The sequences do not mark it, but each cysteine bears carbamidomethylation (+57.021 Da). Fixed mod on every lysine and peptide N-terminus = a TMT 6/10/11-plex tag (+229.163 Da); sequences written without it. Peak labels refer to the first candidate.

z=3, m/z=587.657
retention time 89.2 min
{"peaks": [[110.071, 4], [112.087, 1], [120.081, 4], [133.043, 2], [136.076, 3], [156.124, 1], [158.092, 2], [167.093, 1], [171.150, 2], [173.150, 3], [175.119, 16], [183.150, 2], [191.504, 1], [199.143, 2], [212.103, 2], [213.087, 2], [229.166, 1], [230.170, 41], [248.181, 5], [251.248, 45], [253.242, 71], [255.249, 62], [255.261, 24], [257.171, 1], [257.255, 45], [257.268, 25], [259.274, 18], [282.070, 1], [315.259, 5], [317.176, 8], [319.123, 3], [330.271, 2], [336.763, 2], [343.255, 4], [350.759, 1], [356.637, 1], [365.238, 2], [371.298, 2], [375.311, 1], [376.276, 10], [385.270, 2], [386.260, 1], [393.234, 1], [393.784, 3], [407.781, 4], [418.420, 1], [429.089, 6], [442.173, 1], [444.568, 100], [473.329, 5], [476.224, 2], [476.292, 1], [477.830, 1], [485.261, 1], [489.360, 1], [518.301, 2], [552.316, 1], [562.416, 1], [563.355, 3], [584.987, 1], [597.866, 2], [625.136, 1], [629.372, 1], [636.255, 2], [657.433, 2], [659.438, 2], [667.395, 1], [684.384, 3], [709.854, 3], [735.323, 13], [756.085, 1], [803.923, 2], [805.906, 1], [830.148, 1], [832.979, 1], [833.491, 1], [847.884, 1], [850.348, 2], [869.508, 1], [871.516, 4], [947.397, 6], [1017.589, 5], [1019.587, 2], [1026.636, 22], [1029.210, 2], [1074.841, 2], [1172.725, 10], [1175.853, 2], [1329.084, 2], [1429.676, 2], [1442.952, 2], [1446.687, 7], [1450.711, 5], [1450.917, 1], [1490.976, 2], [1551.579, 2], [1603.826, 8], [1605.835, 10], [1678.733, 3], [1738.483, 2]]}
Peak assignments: 175.119 = y1 +R, 476.224 = y3 +WD, 636.255 = y4 +C, 735.323 = y5 +V, 850.348 = y6 +D, 947.397 = y7 +P, 709.854 = y9^2+ +KN, 343.255 = b1 +I, 350.759 = b2^2+ +K, 407.781 = b3^2+ +N, 1026.636 = b5 +PD, 563.355 = b6^2+ +V, 158.092 = y1-NH3, 315.259 = a1, 112.087 = imm. R-NH3, 133.043 = imm. C(cam), 230.170 = tag ion
Proposed peptide: IKNPDVCWDR (confidence 90%)
PTMs: only the fixed ones
Intensity explained: 18%
Backbone bonds with an ion: 8 of 9
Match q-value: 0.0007
Order not fixed by the main ion series: W8-D9

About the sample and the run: Sample organism: Cyprinodon variegatus. Sample details: run type: fraction series; material: liver; sex: male; TMT mix: 5 ethinyl estradiol 100 ng/L pools and 5 solvent control (DMSO) pools; time: 7 days exposure. The proteins underwent trypsin digestion. Which instrument? LTQ Orbitrap Elite.